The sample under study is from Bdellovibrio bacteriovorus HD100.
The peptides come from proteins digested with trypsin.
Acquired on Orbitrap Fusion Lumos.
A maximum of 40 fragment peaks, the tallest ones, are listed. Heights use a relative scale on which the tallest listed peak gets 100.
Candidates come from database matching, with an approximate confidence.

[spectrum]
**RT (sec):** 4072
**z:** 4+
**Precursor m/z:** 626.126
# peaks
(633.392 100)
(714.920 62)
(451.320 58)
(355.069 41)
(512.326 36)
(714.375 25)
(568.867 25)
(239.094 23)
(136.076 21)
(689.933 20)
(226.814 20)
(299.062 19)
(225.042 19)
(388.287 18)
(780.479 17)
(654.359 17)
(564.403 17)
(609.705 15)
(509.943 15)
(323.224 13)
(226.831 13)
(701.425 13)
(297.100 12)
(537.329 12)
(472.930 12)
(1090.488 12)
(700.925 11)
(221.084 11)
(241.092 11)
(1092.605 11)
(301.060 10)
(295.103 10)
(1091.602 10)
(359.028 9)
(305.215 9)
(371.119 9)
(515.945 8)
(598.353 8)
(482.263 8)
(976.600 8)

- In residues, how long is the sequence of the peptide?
  It contains 14 residues.

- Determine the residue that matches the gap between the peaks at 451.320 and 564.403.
  The step is 113.083; leucine or isoleucine (L/I) has residue mass 113.084 and matches it.

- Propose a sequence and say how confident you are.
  {"(tmtpro)-K(tmtpro)TGQIEYPPVTDLK(tmtpro)": "99%"}

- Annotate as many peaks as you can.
  136.076	immonium Y
305.215	cleaved tag
451.320	y1
512.326	b4++
537.329	y7++
564.403	y2
568.867	b5++
633.392	b6++
714.920	b7++
780.479	y4
976.600	y6

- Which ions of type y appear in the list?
  y1, y2, y4, y6 and y7.

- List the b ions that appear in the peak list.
  b4, b5, b6 and b7.